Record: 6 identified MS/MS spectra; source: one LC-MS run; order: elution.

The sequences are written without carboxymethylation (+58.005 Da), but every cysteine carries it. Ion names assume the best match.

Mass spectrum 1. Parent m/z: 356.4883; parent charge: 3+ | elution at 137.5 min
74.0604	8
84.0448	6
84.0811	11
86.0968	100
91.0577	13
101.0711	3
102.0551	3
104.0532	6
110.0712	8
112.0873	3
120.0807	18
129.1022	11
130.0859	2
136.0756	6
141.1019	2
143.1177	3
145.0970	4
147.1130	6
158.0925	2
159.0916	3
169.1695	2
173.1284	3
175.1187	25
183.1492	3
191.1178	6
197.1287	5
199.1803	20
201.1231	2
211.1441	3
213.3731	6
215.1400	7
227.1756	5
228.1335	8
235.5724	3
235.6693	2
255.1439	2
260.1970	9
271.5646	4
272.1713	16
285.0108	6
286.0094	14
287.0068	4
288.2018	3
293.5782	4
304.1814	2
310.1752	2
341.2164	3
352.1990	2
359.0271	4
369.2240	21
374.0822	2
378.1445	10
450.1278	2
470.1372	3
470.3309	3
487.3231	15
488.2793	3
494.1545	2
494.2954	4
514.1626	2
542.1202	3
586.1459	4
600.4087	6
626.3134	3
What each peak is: 74.0604: a1; 86.0968: immonium L/I; 112.0873: immonium R-NH3; 145.0970: a2; 158.0925: y1-NH3; 175.1187: y1; 255.1439: y2-NH3; 272.1713: y2; 352.1990: y3-NH3; 369.2240: y3; 586.1459: b5
Proposed sequence: TAVCDIPPR + a calcium ion in place of two protons (+37.947 Da) (site open) (strong)

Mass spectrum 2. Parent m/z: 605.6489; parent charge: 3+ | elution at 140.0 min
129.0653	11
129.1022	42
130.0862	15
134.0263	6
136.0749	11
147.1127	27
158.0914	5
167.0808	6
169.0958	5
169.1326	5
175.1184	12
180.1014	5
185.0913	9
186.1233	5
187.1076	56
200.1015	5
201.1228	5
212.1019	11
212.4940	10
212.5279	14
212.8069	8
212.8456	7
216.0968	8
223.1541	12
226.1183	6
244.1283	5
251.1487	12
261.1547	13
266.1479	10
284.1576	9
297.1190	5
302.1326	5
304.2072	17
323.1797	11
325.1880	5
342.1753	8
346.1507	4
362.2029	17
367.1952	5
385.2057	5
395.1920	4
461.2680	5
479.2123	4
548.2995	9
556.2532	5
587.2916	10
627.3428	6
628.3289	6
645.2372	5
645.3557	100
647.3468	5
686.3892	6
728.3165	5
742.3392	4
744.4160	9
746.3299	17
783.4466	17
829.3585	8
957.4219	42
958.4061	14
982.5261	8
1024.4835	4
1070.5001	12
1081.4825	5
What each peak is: 129.0653: b2; 129.1022: y1-H2O; 130.0862: y1-NH3; 147.1127: y1; 167.0808: internal PS-H2O; 169.0958: internal SV-H2O; 185.0913: internal PS; 187.1076: internal SV; 201.1228: internal VT; 212.1019: internal PN; 216.0968: b3; 244.1283: y2-NH3; 261.1547: y2; 266.1479: internal VPS-H2O; 284.1576: internal VPS; 323.1797: y6++; 325.1880: internal PNL; 362.2029: y3; 385.2057: internal PSVT; 461.2680: y4; 479.2123: b10++; 548.2995: y5; 627.3428: y6-H2O; 628.3289: y6-NH3; 645.3557: y6; 728.3165: b8-H2O; 744.4160: y7; 746.3299: b8; 957.4219: b10; 1070.5001: b11
Proposed sequence: GASGTKEDPNLVPSVTNK as its M+1 isotope (very strong)

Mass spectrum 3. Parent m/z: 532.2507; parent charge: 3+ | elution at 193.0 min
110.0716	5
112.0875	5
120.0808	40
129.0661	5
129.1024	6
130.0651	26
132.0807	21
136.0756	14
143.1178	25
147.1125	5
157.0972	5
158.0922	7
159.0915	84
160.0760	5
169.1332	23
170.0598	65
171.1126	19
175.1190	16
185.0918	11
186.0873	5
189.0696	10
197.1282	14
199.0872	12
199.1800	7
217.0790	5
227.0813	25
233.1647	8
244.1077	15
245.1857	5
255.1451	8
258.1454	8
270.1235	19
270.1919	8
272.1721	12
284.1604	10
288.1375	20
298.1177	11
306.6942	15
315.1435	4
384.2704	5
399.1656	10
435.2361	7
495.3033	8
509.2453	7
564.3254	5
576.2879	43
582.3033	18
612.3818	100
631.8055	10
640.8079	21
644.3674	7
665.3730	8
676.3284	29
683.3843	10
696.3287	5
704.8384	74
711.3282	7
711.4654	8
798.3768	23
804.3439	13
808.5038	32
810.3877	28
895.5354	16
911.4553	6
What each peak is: 112.0875: immonium R-NH3; 120.0808: immonium F; 136.0756: immonium Y; 158.0922: y1-NH3; 159.0915: immonium W; 175.1190: y1; 244.1077: b2; 315.1435: b3; 509.2453: y5; 576.2879: y11++; 631.8055: y12-H2O++; 640.8079: y12++; 676.3284: y13++; 696.3287: y14-NH3++; 704.8384: y14++; 810.3877: y8
Proposed sequence: WGAEGQRPGFGYGGR (strong)

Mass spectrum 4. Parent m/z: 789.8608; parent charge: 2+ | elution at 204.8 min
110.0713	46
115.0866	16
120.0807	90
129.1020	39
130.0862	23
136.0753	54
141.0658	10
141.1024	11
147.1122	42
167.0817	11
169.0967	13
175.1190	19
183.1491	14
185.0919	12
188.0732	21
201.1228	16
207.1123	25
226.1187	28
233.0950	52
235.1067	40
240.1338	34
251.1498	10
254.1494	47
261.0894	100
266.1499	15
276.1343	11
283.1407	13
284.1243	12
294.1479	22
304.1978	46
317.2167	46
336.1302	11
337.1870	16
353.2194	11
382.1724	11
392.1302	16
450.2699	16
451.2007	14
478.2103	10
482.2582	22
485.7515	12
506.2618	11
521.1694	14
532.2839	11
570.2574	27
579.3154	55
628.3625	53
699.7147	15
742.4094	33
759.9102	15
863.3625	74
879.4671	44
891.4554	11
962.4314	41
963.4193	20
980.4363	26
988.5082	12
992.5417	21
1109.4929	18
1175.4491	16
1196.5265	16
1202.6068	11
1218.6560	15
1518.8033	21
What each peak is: 120.0807: immonium F; 136.0753: immonium Y; 175.1190: y1; 207.1123: a2; 235.1067: b2; 382.1724: b3; 451.2007: b4-H2O; 478.2103: y4; 863.3625: y8; 962.4314: y9; 1109.4929: y10; 1196.5265: y11
Proposed sequence: YAFSFVGAQEACAR as its M+1 isotope (very strong)

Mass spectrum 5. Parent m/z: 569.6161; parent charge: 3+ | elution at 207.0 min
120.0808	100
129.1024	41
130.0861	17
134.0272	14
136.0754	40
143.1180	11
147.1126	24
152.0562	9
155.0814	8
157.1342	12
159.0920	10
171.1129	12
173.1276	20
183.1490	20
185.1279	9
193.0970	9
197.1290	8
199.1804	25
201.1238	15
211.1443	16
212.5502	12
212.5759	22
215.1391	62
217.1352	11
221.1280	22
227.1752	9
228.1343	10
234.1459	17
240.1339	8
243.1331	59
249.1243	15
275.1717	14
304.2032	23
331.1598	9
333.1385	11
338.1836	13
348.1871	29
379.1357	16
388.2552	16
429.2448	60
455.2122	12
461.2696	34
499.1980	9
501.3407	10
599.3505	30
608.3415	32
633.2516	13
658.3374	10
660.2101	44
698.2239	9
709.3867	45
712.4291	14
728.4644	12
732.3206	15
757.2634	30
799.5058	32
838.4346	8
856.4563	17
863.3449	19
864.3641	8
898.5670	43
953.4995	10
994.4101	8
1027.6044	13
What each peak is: 129.1024: y1-H2O; 130.0861: y1-NH3; 147.1126: y1; 275.1717: y3; 429.2448: y5; 599.3505: y7; 633.2516: b5; 712.4291: y8; 732.3206: b6; 994.4101: b8
Proposed sequence: KDCEVVMMIGLPGAGK as its M+1 isotope (strong)

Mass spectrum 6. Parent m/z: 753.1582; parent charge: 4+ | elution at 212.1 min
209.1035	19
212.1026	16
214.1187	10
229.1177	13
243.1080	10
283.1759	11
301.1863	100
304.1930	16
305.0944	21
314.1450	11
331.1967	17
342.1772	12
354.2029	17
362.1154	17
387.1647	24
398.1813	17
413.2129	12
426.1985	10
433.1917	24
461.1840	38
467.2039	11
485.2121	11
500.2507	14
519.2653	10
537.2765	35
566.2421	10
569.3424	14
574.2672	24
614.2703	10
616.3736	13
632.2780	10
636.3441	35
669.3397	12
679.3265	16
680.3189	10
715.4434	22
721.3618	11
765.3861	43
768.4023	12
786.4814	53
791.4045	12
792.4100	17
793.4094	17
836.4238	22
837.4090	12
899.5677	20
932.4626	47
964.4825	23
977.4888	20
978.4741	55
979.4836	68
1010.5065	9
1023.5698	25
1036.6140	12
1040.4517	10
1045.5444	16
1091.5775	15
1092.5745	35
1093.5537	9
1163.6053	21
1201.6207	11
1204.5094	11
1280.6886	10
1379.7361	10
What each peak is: 209.1035: b2; 426.1985: internal EAQP; 519.2653: b5-H2O; 537.2765: b5; 616.3736: y5; 636.3441: b6; 715.4434: y6; 765.3861: b7; 786.4814: y7; 836.4238: b8; 899.5677: y8; 964.4825: b9; 1023.5698: y18++; 1036.6140: y9; 1280.6886: y11
Proposed sequence: HAQSLVEAQPNVDKLVEDHLAVQSLIR (strong)

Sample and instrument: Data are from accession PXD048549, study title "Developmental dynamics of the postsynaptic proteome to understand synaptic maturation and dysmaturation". The study covers Callithrix jacchus and Mus musculus. The study tracks how the protein composition of the postsynaptic density changes during brain development in mice (2 to 12 weeks) and common marmosets (0 to 24 months) using label-free proteomics of purified postsynaptic density fractions. This dataset holds a single marmoset brain run, so it supports no within-dataset comparison. Conditions of this sample: health: normal; time: adult; extract: postsynaptic density fraction. Proteins were subjected to digestion with trypsin. MS2 spectra: HCD, acquired on Q Exactive HF-X.